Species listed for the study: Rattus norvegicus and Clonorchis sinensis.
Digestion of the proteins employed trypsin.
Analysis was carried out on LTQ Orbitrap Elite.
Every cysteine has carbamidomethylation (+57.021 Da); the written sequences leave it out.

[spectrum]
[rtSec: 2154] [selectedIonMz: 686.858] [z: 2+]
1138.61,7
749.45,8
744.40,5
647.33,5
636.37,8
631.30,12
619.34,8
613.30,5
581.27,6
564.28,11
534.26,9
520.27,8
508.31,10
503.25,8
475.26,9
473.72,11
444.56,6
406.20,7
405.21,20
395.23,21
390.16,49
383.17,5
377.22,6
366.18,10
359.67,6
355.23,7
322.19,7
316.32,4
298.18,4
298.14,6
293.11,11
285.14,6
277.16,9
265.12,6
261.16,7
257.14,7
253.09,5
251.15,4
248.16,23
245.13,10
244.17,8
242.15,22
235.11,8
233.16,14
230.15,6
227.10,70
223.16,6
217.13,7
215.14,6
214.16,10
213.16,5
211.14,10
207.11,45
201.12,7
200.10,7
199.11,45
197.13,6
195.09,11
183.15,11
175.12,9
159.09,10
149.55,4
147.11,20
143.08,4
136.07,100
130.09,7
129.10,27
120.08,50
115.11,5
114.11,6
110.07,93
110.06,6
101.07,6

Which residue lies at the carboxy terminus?
K, lysine.

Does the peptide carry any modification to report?
No modifications to list.

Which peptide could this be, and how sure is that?
AYPEYIQLFTK (99%)

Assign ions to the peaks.
147.11 y_1 +K
248.16 y_2 +T
395.23 y_3 +F
508.31 y_4 +L
636.37 y_5 +Q
749.45 y_6 +I
1138.61 y_9 +PEY
235.11 b_2 +AY
129.10 y_1-H2O
130.09 y_1-NH3
230.15 y_2-H2O
377.22 y_3-H2O
619.34 y_5-NH3
207.11 a_2
355.23 IQL internal
390.16 YPE internal
405.21 YIQ internal
406.20 EYI internal
503.25 PEYI internal
534.26 EYIQ internal
101.07 Imm-Q
120.08 Imm-F
136.07 Imm-Y

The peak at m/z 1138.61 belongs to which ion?
The peak at m/z 1138.61 belongs to y_9, i.e. the last 9 residues (PEYIQLFTK), charge 1+.

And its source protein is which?
Myoglobin (CSKR_112293, Q8T6J8, Clonorchis sinensis), residues 40 to 50.

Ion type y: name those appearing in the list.
y1, y2, y3, y4, y5, y6 and y9.